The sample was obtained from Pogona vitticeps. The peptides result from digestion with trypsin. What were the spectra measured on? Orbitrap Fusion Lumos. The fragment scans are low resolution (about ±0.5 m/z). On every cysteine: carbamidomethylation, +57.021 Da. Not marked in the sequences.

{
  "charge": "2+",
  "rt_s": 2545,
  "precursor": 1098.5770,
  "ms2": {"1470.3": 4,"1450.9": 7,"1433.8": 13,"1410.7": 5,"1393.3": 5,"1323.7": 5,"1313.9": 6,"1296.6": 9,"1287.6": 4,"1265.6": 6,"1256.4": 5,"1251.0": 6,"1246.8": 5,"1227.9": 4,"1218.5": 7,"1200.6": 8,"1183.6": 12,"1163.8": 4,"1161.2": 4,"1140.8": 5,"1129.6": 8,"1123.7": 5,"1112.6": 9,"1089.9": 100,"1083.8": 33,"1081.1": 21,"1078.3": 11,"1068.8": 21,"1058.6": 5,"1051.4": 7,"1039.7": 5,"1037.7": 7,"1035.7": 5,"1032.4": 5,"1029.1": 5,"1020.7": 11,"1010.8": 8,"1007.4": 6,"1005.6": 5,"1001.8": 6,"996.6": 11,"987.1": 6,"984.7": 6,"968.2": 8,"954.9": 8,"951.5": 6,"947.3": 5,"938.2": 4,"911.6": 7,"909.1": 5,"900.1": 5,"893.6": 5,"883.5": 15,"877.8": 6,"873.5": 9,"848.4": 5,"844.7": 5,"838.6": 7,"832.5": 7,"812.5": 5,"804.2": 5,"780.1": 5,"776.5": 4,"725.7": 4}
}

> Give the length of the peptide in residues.
Residues: 23.

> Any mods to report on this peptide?
None to report.

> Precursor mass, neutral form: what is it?
First m/z − 1.00728, then × 2: 2195.139 Da.

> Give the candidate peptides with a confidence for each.
SSLSGSQVHLAGAAGSPRASLSR, 0.99

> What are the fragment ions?
ion	m/z
y8	873.5
y12	1129.6
y13	1200.6
b9	883.5
b10	996.6
b15	1323.7
b16	1410.7
y12-NH3	1112.6
y13-NH3	1183.6
y14-NH3	1296.6
y15-NH3	1433.8
precursor-H2O(2+)	1089.9

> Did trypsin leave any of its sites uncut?
1 missed, following R18.